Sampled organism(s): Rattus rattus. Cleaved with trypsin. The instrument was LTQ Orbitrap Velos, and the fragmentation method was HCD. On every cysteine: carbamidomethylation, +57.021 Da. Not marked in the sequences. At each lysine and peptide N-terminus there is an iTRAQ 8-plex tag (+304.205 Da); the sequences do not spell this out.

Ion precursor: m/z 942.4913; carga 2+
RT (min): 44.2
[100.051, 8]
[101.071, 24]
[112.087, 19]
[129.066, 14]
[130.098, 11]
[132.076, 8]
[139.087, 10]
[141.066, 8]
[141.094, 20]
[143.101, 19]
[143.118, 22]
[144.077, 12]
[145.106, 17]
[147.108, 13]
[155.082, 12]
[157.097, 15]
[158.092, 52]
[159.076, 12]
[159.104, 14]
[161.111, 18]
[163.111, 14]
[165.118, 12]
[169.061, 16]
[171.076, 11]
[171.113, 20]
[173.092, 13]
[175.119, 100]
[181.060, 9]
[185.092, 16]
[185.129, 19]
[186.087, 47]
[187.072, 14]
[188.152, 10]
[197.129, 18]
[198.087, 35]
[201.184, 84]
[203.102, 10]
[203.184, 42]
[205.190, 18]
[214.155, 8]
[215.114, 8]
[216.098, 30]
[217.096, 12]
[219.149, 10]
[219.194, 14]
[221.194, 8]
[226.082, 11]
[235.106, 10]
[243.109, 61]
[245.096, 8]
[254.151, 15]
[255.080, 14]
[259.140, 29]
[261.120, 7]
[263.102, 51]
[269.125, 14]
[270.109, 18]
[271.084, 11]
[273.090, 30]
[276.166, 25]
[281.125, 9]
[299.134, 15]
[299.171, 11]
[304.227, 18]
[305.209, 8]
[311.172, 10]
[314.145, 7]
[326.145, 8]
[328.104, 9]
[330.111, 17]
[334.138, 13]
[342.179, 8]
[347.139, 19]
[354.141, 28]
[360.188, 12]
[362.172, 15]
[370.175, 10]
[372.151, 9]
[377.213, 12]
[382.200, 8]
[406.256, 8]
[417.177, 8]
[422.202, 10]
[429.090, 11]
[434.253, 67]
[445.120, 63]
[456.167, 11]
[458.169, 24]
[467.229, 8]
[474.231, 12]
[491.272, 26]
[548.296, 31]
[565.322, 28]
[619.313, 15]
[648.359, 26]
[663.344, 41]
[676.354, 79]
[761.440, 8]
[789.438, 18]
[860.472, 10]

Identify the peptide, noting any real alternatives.
EGGQIAVFDATNTTR
Estimated confidence: very high, 99%
Lower-ranked matches: none

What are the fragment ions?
{"y1": 175.119, "y2": 276.166, "y3": 377.213, "y6": 663.344, "b1": 434.253, "b2": 491.272, "b3": 548.296, "b4": 676.354, "b5": 789.438, "b6": 860.472, "y1-NH3": 158.092, "y2-NH3": 259.140, "y3-NH3": 360.188, "y4-NH3": 474.231, "a1": 406.256, "a4": 648.359, "a5": 761.440, "internal GGQ": 243.109, "internal GQI": 299.171, "internal FDA": 334.138, "internal VFD": 362.172, "imm Q": 101.071, "imm R-NH3": 112.087, "whole tag": 305.209}

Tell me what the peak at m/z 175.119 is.
Peak at m/z 175.119, assigned y1: the last residue (R), charge 1+.

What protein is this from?
6-phosphofructo-2-kinase/fructose-2,6-bisphosphatase 3 (Pfkfb3, O35552, Rattus norvegicus), residues 117 to 131.